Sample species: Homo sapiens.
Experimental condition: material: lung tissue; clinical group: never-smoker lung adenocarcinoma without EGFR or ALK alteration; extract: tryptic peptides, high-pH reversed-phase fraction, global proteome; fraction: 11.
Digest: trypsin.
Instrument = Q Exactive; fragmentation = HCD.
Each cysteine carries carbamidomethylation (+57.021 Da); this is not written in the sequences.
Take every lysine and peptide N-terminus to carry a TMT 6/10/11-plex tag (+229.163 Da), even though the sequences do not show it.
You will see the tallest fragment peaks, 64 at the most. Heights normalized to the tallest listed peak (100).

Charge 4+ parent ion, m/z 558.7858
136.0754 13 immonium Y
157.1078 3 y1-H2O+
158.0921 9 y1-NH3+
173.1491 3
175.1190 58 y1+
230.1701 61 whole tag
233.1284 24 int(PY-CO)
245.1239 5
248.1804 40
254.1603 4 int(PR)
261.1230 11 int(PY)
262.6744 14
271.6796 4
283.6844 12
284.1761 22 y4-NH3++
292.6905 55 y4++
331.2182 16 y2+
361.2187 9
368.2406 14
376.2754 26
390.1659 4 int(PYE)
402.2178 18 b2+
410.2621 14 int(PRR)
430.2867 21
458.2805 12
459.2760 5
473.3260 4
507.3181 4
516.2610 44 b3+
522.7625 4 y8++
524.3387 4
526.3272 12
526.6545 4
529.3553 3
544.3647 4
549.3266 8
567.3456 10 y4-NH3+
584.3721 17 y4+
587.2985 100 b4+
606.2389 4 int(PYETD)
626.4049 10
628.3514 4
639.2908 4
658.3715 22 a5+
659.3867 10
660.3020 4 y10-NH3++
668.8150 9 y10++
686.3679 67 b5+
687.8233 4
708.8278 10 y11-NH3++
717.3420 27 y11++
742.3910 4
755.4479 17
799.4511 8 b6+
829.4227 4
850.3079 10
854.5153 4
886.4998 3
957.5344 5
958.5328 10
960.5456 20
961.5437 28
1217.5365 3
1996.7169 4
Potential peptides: {"GDNAVIPYETDEDPRRR": "near certain, 99%"}
Molecular formula: C91[13C]4H151N28[15N]O33; Calculated monoisotopic mass: 2231.1134 Da; Error: +0.3 ppm; Matched intensity: 64%; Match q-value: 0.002; Source protein: Rho GTPase-activating protein 35 (ARHGAP35, Q9NRY4); Position in protein: 1200-1216; Organism: Homo sapiens; Neutral mass: 2231.114 Da